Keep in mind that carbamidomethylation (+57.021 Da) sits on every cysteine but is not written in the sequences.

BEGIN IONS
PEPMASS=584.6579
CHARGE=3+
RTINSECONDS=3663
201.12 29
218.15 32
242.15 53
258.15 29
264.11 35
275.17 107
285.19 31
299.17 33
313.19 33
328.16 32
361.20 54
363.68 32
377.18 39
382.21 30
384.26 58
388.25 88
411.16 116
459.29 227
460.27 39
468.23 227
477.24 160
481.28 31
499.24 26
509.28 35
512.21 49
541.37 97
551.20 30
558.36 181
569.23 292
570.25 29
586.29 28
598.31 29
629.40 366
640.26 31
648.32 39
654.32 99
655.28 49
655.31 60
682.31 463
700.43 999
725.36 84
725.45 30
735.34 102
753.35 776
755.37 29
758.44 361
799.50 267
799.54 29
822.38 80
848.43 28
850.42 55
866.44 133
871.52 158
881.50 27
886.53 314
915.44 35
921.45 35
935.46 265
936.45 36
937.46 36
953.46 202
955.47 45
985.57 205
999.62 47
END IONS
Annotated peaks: 700.43 (y8+) | 753.35 (b8+) | 682.31 (b7+) | 629.40 (y7+) | 886.53 (y10+) | 569.23 (b6+) | 799.50 (y9+) | 935.46 (b10-H2O+) | 459.29 (y5+) | 468.23 (b10-H2O++) | 953.46 (b10+) | 558.36 (y6+) | 477.24 (b10++) | 866.44 (b9+) | 411.16 (b4+) | 275.17 (y3+) | 735.34 (b8-H2O+) | 654.32 (a7+) | 388.25 (y4+) | 725.36 (a8+) | 242.15 (GIA internal) | 512.21 (b5+) | 377.18 (b8++) | 313.19 (AAVA internal) | 218.15 (y2+) | 201.12 (y2-NH3+) | 848.43 (b9-H2O+)
Best candidate: SGHETGIAISVAAVALGAK
How sure: secure, 99%
Bond coverage: 14 of 18 | Observed mass: 1750.952 Da | Peptide ends: one end was not made by the enzyme | Order not fixed by the main ion series: S1-E4, A18-K19

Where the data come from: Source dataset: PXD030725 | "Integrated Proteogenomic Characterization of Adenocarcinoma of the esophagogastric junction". Species sampled: Homo sapiens. Proteomic and phosphoproteomic profiling of esophagogastric junction adenocarcinoma tumors and paired normal adjacent tissues from patients. The design supports tumor versus normal adjacent tissue comparisons and comparison of proteomic subtypes among tumors. Sample conditions: material: esophagogastric junction tissue. Digestion protease: trypsin. Instrument = autoflex.